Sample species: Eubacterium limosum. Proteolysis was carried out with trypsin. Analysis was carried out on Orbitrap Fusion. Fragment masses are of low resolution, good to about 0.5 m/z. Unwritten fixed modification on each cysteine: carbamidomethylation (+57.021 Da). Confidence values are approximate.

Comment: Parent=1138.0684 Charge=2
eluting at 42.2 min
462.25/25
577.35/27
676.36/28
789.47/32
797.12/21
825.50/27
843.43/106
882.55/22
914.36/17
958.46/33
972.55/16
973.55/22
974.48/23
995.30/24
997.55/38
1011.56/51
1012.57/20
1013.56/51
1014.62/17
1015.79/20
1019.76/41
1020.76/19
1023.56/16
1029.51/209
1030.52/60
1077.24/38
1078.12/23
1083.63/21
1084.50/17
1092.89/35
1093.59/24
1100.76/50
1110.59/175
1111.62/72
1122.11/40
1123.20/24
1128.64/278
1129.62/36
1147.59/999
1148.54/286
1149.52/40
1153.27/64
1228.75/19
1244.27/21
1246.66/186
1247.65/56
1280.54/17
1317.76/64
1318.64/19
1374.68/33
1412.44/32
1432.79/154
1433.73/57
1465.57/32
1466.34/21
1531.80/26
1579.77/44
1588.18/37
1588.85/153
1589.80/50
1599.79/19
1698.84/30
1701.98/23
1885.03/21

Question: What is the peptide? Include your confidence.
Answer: DLVMDLGVDAVPNFIVDATDR
Confidence: 0.99

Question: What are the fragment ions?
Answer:
mz,ion
462.25,y4
577.35,y5
676.36,y6
789.47,y7
1147.59,y10
1246.66,y11
1317.76,y12
1432.79,y13
1531.80,y14
1588.85,y15
1701.98,y16
974.48,y18²⁺
843.43,b8
958.46,b9
1029.51,b10
1128.64,b11
1599.79,b15
1698.84,b16
1885.03,b18
1228.75,y11-H2O
825.50,b8-H2O
1011.56,b10-H2O
1110.59,b11-H2O
1012.57,b10-H2O isotope
1030.52,b10 isotope
1111.62,b11-H2O isotope
1148.54,y10 isotope
1247.65,y11 isotope
1318.64,y12 isotope
1433.73,y13 isotope
1589.80,y15 isotope

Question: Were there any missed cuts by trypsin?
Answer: The peptide contains none.

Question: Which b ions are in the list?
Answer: b8, b9, b10, b11, b15, b16 and b18.